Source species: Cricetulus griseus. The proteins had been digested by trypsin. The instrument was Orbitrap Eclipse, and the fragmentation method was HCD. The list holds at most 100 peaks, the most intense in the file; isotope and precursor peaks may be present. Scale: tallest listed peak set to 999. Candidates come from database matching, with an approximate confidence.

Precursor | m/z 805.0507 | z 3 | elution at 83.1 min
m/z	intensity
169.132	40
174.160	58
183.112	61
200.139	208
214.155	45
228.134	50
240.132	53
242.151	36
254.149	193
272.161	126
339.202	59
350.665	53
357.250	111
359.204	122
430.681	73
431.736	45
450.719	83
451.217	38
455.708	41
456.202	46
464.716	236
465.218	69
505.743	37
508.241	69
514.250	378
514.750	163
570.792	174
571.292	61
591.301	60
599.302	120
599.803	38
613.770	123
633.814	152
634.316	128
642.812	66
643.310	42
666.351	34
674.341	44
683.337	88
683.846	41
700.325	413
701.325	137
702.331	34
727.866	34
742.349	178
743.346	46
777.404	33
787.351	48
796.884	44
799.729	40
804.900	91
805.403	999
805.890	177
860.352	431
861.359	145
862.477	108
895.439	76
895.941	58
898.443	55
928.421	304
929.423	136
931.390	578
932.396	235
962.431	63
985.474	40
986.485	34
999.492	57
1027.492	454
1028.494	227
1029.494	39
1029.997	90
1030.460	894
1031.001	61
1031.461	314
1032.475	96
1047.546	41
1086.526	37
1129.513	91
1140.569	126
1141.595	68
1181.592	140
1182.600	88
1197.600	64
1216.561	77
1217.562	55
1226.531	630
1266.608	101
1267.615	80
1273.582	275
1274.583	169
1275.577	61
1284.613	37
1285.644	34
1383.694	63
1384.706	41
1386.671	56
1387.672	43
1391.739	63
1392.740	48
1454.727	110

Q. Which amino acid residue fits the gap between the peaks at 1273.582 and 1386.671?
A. Subtraction gives 113.089, which matches the residue mass of leucine or isoleucine (L/I) (113.084).

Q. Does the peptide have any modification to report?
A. Yes, the peptide carries carbamidomethylation on C15.

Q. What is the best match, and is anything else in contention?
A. {"QRQEEAWVIGSVVAC(+57.02)PEDSPR": "99%"}

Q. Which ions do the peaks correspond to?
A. 359.204 [y3], 700.325 [y6], 350.665 [y6^2], 860.352 [y7], 430.681 [y7^2], 931.390 [y8], 1030.460 [y9], 1129.513 [y10], 1216.561 [y11], 1273.582 [y12], 1386.671 [y13], 742.349 [b6], 928.421 [b7], 464.716 [b7^2], 1027.492 [b8], 514.250 [b8^2], 1140.569 [b9], 570.792 [b9^2], 1197.600 [b10], 599.302 [b10^2], 1284.613 [b11], 642.812 [b11^2], 1383.694 [b12], 777.404 [b14^2], 455.708 [b7-H2O^2], 456.202 [b7-NH3^2], 505.743 [b8-NH3^2], 1266.608 [b11-H2O], 633.814 [b11-H2O^2], 999.492 [a8], 465.218 [b7^2 13C], 514.750 [b8^2 13C], 571.292 [b9^2 13C], 599.803 [b10^2 13C], 634.316 [b11-H2O^2 13C], 643.310 [b11^2 13C], 701.325 [y6 13C], 702.331 [y6 13C2], 743.346 [b6 13C], 861.359 [y7 13C], 929.423 [b7 13C], 932.396 [y8 13C], 1028.494 [b8 13C], 1029.494 [b8 13C2], 1031.461 [y9 13C], 1217.562 [y11 13C], 1267.615 [b11-H2O 13C], 1274.583 [y12 13C], 1275.577 [y12 13C2], 1384.706 [b12 13C], 1387.672 [y13 13C]

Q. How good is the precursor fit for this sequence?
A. We calculate m/z 805.0570, so the error is -7.8 ppm.

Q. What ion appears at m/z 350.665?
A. The peak at m/z 350.665 is assigned to y6^2, which represents the last 6 residues (PEDSPR), charge 2+.